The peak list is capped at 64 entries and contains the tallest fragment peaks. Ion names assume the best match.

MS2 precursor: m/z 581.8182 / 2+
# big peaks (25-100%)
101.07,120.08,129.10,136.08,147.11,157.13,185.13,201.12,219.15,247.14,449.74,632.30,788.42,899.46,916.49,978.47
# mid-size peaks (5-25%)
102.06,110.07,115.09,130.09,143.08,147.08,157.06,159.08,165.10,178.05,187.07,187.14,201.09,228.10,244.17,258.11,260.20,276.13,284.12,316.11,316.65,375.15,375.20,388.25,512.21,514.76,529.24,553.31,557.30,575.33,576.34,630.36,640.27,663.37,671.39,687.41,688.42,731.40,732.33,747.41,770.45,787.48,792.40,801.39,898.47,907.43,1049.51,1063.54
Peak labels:
y1 +K	147.11
y2 +I	260.20
y3 +Q	388.25
y5 +NQ	630.36
y6 +T	731.40
y7 +G	788.42
y8 +Q	916.49
b2 +VF	247.14
b3 +Q	375.20
y1-H2O	129.10
y1-NH3	130.09
y8-H2O	898.47
y8-NH3	899.46
y8-H2O++	449.74
a2	219.15
Q immonium	101.07
F immonium	120.08
Peptide: VFQGTNQQIK [fairly confident]
PTMs: none
Calculated mass: 1161.6142 Da
Precursor error: +6.6 ppm
Bond coverage: 7 of 9
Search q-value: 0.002
Protein: TNF receptor-associated factor 3 (TRAF3, Q13114)
Organism: Homo sapiens
Neutral mass: 1161.622 Da
Peptide ends: one end was not made by the enzyme
Residues whose order the peaks leave open: V1-F2, N6-Q7

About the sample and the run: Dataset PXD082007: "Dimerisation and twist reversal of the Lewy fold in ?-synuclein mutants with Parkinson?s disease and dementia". Species of origin: Homo sapiens. Cleaved with trypsin. Method used for fragmentation: HCD.